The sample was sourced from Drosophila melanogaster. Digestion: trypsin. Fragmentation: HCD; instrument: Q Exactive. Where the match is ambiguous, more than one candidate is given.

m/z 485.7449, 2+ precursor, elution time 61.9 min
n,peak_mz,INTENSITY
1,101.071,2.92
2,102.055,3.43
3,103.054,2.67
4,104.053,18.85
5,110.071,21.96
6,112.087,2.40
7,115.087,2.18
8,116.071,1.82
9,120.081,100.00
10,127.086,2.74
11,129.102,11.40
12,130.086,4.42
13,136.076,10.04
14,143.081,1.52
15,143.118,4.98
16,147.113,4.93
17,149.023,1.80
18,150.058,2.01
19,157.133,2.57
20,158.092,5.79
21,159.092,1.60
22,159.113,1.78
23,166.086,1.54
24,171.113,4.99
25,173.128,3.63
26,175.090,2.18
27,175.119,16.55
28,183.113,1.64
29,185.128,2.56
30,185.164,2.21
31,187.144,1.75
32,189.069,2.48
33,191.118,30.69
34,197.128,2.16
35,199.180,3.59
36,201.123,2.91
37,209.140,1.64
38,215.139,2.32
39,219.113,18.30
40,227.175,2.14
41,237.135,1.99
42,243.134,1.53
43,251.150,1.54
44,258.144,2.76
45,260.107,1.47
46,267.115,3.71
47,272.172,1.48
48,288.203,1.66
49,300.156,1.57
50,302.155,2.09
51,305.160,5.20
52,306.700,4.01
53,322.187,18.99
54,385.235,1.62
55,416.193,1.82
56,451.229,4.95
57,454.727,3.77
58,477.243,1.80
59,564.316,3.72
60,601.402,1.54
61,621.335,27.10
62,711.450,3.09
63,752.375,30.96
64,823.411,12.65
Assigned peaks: y1 at 175.12; y2 at 322.19; y3 at 451.23; y4 at 564.32; y5 at 621.34; y6 at 752.38; y7 at 823.41; b2 at 219.11; y1-17 at 158.09; y2-17 at 305.16; a2 at 191.12; internal GL-28 at 143.12; internal GL at 171.11; internal MG at 189.07; internal LE-28 at 215.14; internal LE at 243.13; internal AMG at 260.11; internal GLE at 300.16; internal MGL at 302.16; E immonium at 102.06; M immonium at 104.05; R-17 immonium at 112.09; F immonium at 120.08
First choice: FAMGLEFR [near certain, 99%]
PTMs: none; Bond coverage: 7 of 7; Observed mass: 969.475 Da; Residues the ladder does not order: none